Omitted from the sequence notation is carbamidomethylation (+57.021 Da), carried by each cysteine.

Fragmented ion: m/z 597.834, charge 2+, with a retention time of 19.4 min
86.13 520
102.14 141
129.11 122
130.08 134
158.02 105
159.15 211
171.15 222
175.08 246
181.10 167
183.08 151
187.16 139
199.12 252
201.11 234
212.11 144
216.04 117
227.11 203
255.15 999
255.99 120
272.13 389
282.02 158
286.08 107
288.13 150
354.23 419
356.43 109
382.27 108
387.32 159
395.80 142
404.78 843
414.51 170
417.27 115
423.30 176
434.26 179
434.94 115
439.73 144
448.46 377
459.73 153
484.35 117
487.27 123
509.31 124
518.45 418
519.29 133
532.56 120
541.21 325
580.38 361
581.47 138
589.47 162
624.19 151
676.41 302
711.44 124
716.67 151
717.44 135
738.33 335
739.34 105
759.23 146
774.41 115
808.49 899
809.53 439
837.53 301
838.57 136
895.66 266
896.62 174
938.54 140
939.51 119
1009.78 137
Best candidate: VSISPGLHQTR, almost certain
Protein's organism: Toxoplasma gondii
Measured neutral mass: 1193.653 Da
Order not fixed by the main ion series: V1-S2, G6-T10
Annotated peaks:
86.13 520 immonium L/I
102.14 141 ?
129.11 122 ?
130.08 134 ?
158.02 105 y1-NH3+
159.15 211 a2+
171.15 222 ?
175.08 246 y1+
181.10 167 ?
183.08 151 ?
187.16 139 b2+
199.12 252 ?
201.11 234 ?
212.11 144 ?
216.04 117 ?
227.11 203 ?
255.15 999 ?
255.99 120 ?
272.13 389 a3+
282.02 158 b3-H2O+
286.08 107 ?
288.13 150 ?
354.23 419 ?
356.43 109 y6++
382.27 108 ?
387.32 159 b4+
395.80 142 ?
404.78 843 y7++
414.51 170 ?
417.27 115 ?
423.30 176 ?
434.26 179 ?
434.94 115 ?
439.73 144 ?
448.46 377 y8++
459.73 153 ?
484.35 117 b5+
487.27 123 ?
509.31 124 ?
518.45 418 ?
519.29 133 ?
532.56 120 ?
541.21 325 y4+ or b6+
580.38 361 ?
581.47 138 ?
589.47 162 ?
624.19 151 ?
676.41 302 ?
711.44 124 y6+
716.67 151 ?
717.44 135 ?
738.33 335 ?
739.34 105 ?
759.23 146 ?
774.41 115 ?
808.49 899 y7+
809.53 439 y7+ isotope
837.53 301 ?
838.57 136 ?
895.66 266 ?
896.62 174 ?
938.54 140 ?
939.51 119 ?
1009.78 137 ?

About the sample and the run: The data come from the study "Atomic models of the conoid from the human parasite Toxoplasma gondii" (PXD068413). Sample origin: Toxoplasma gondii. The protein sample was treated with trypsin for digestion. The measurements were made on Orbitrap Eclipse. MS2 resolution: low (0.5 m/z tolerance).